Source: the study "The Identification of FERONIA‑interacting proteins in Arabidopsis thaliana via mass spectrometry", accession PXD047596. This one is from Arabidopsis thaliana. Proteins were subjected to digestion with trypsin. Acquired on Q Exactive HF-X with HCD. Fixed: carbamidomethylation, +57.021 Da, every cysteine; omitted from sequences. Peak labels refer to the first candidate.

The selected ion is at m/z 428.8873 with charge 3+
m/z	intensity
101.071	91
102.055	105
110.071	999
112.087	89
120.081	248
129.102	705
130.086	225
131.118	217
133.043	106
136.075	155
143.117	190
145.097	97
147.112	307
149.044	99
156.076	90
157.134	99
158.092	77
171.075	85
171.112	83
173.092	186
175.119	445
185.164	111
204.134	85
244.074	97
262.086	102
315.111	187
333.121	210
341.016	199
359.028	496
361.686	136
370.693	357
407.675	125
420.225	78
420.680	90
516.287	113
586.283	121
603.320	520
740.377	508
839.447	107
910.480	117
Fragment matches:
Imm-H	110.071
Imm-R-17	112.087
Imm-C(cam)	133.043
int. AV-28	143.117
int. TA-28	145.097
y1-17	158.092
int. AV	171.112
int. TA	173.092
y1	175.119
int. CT-18	244.074
int. CT	262.086
int. CTA-18	315.111
int. CTA	333.121
y6-18^2	361.686
y6^2	370.693
y7^2	420.225
y4	516.287
y10^2	586.283
y5	603.320
y6	740.377
y7	839.447
y8	910.480
Sequences that fit:
* ICTAVHSNLNR - 99%
PTMs: only the fixed ones
Calculated mass: 1283.6405 Da
Precursor error: -0.3 ppm
Matched intensity: 58%
Stretches of unproven order: C2-T3, N8-N10